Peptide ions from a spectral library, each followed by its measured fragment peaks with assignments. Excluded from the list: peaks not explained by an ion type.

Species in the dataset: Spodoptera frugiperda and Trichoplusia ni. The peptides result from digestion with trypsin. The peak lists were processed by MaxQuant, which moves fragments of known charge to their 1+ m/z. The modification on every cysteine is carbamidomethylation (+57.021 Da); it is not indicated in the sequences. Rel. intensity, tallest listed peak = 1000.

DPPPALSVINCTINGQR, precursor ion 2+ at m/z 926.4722
141.102 46 int(PA-CO) | 167.118 44 int(PP-CO) | 169.097 138 int(PA) | 175.119 94 y1 | 185.092 485 a2 | 195.113 110 int(PP) | 213.087 390 b2 | 266.150 228 int(PPA) | 282.178 114 int(PAL) | 292.129 224 b3-H2O
310.139 269 b3 | 360.198 58 y3 | 363.202 48 int(PPPA) | 369.214 45 int(PALS) | 379.233 168 int(PPAL) | 407.191 27 b4 | 457.214 38 y4-NH3 | 466.265 73 int(PPALS) | 468.280 27 int(PALSV) | 474.241 80 y4
478.227 32 b5 | 563.318 25 a6 | 565.335 52 int(PPALSV) | 587.326 41 y5 | 591.313 85 b6 | 688.372 59 y6 | 759.403 16 b8-H2O | 777.409 23 b8 | 848.401 99 y7 | 945.416 32 y8-NH3
962.444 265 y8 | 1058.505 20 y9-NH3 | 1075.528 321 y9 | 1174.598 162 y10 | 1243.615 32 y11-H2O | 1261.629 453 y11 | 1374.711 163 y12 | 1445.750 109 y13 | 1524.786 25 y14-H2O | 1525.780 32 y14-NH3
1542.802 479 y14 | 1621.835 91 y15-H2O | 1639.854 1000 y15 | 1736.908 54 y16
Assignment confidence: very high